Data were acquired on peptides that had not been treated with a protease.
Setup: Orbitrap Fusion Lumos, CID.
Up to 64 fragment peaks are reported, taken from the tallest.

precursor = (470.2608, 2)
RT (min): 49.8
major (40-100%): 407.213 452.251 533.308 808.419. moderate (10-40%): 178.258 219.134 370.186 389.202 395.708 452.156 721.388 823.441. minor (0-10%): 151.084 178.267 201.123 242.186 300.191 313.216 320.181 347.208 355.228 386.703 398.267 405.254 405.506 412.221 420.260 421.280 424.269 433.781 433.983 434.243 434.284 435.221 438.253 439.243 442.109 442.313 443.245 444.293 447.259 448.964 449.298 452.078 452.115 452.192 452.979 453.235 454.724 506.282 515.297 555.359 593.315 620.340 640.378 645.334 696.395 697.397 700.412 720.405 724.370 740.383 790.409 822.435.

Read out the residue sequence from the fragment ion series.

The 2+ precursor at m/z 470.2608 corresponds to a neutral mass of 938.507 Da.

Starting from water plus a proton (19.018), the y series reads from the C-terminus:
y2 219.134: +200.116 = a gap that may be L/I + S, or T + V (this step gives no order)
y3 320.181: +101.047 = T
y4 407.213: +87.032 = S
y5 506.282: +99.069 = V
y6 593.315: +87.033 = S
y7 740.383: +147.068 = F
Final y -> MH+: 199.13 = a gap that may be A + K (this step gives no order)

b series | from N-terminus | start H+ (1.007):
b ion 347.208: +346.201 = residues left unassigned
b ion 434.243: +87.035 = S
b ion 533.308: +99.065 = V
b ion 620.340: +87.032 = S
b ion 721.388: +101.048 = T
b ion 808.419: +87.031 = S
Last b -> MH+ - H2O (whole peptide): 113.08 = L/I

These singly charged ions give only part of the sequence: [199.13]FSVSTSL. Each L may be isoleucine.

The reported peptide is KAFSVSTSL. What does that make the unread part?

199.13: KA, 199.132 by calculation
Peptide mass: 938.507 Da (calculated).

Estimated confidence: confident, 99%
Peaks accounted for:
219.13	y2
320.18	y3
407.21	y4
506.28	y5
593.32	y6
740.38	y7
347.21	b3
434.24	b4
533.31	b5
620.34	b6
721.39	b7
808.42	b8
201.12	y2-H2O
389.20	y4-H2O
515.30	b5-H2O
790.41	b8-H2O
395.71	b8-H2O²⁺